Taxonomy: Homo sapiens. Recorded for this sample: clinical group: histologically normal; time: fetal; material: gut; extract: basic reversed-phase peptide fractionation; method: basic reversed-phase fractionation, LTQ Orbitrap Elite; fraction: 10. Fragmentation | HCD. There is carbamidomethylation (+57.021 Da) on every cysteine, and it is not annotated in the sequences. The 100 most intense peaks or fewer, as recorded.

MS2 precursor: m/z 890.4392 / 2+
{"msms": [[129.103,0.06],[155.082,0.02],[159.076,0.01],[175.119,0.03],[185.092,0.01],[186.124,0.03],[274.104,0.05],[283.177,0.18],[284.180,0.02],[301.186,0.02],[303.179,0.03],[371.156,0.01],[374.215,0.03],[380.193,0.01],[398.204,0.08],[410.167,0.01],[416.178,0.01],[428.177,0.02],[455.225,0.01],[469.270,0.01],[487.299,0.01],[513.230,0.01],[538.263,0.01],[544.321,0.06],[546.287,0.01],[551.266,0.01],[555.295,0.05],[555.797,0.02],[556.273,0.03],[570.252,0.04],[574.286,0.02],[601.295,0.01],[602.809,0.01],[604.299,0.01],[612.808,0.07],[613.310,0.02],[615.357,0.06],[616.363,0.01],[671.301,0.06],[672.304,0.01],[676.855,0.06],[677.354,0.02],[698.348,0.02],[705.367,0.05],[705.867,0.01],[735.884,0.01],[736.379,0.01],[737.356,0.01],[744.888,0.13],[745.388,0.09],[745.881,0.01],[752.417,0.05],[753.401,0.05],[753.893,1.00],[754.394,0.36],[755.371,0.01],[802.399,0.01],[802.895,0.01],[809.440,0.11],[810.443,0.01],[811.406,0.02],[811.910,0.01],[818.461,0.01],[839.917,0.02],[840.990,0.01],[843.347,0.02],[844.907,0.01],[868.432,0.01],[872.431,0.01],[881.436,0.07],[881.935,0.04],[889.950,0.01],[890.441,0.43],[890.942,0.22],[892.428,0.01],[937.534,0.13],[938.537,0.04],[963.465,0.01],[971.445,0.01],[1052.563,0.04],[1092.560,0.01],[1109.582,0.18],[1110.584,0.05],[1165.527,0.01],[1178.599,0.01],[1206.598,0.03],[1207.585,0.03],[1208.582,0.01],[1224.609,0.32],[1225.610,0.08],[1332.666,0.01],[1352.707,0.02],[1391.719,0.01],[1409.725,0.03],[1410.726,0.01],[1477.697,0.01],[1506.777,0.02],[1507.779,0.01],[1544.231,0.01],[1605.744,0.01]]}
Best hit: TGDPGKN(deam)GDKGHAGLAGAR
How sure: 0.99
Elemental formula: C72H118N26O27 | Monoisotopic mass: 1778.8660 Da | Matched intensity: 93% | Bonds covered: 17 of 18 | Protein match: Collagen alpha-2(I) chain (COL1A2, P08123) | Position in protein: 501-519 | Organism: Homo sapiens | Precursor neutral mass: 1778.864 Da | Stretches of unproven order: G17-A18
Annotation: 753.893 is y16^2; 890.441 is parent^2; 754.394 is y16^2 M+1; 1224.609 is y13; 890.942 is parent^2 M+1; 283.177 is internal-PGK; 1109.582 is y12; 744.888 is y16-18^2; 937.534 is y10; 809.440 is y9; 745.388 is y16-18^2 M+1; 398.204 is internal-DPGK; 1225.610 is y13 M+1; 881.436 is parent-18^2; 612.808 is y13^2; 676.855 is y14^2; 615.357 is y7; 671.301 is b7; 544.321 is y6; 274.104 is b3; 752.417 is y8; 705.367 is y15^2; 1110.584 is y12 M+1; 555.295 is y12^2; 570.252 is internal-PGKN(deam)GD; 881.935 is parent-18^2 M+1; 1052.563 is y11; 938.537 is y10 M+1; 374.215 is y4; 1409.725 is y15; 556.273 is b6; 175.119 is y1; 186.124 is internal-GK; 1207.585 is y13-17; 1206.598 is y13-18; 303.179 is y3; 428.177 is b5; 843.347 is b9; 1506.777 is y16; 811.406 is y17^2; 677.354 is y14^2 M+1; 613.310 is y13^2 M+1; 155.082 is internal-PG; 1352.707 is y14; 839.917 is y18^2; 284.180 is internal-PGK M+1; 555.797 is y12^2 M+1; 810.443 is y9 M+1; 487.299 is y5; 410.167 is b5-18; 811.910 is y17^2 M+1; 538.263 is b6-18; 802.895 is y17-17^2; 705.867 is y15^2 M+1; 616.363 is y7 M+1; 371.156 is b4; 1477.697 is b16; 1208.582 is y13-17 M+1; 802.399 is y17-18^2; 1165.527 is b12; 1410.726 is y15 M+1; 604.299 is y13-17^2; 455.225 is internal-PGKN(deam)G; 971.445 is b10; 1507.779 is y16 M+1; 469.270 is y10^2; 159.076 is b2; 1092.560 is y12-17; 416.178 is internal-KN(deam)GD; 1391.719 is y15-18; 672.304 is b7 M+1; 546.287 is y12-18^2